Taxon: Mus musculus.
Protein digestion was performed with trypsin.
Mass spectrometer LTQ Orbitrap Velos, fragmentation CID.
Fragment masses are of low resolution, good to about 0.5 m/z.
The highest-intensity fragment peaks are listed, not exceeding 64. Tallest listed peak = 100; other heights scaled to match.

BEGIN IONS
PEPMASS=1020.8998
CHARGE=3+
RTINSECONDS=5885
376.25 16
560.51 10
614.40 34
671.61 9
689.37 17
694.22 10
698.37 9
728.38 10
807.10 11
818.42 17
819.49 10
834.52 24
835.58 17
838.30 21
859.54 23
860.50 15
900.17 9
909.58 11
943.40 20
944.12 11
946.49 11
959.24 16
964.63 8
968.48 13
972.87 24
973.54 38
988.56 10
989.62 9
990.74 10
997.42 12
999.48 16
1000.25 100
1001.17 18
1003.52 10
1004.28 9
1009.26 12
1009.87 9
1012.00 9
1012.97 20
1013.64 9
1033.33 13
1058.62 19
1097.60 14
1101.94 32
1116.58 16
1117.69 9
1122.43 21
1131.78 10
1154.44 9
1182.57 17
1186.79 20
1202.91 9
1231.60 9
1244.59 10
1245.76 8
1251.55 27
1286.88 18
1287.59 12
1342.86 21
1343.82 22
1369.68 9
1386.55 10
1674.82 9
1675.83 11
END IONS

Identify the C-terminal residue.
Lysine, K.

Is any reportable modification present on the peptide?
Yes. On the peptide: a TMT 6/10/11-plex tag on the N-terminus and a TMT 6/10/11-plex tag on K24.

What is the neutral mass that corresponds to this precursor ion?
The neutral mass is 3059.678 Da, from (m/z − 1.00728) × 3.

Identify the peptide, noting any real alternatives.
(tmt)-RGLFGVPELSTPEGFQVAQEEALK(tmt) - firm

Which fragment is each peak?
1101.94 [y18++]; 1251.55 [b21++]; 972.87 [b16++]; 859.54 [b6]; 1186.79 [b20++]; 1286.88 [b22++]; 689.37 [y4]; 818.42 [y5]; 1116.58 [y8]; 376.25 [y1]; 999.48 [y7-H2O]; 860.50 [b6 iso1]; 807.10 [b13++]; 1675.83 [y13 iso1]; 946.49 [y6]; 1244.59 [y9]; 988.56 [y16++]; 819.49 [y5 iso1]; 1013.64 [b17-H2O++]; 1117.69 [y8 iso1]; 1674.82 [y13]; 900.17 [b15-H2O++]; 1369.68 [b11-NH3]; 1245.76 [y9 iso1]

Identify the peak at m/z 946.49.
Identity of m/z 946.49: y6 - the last 6 residues (QEEALK), charge 1+.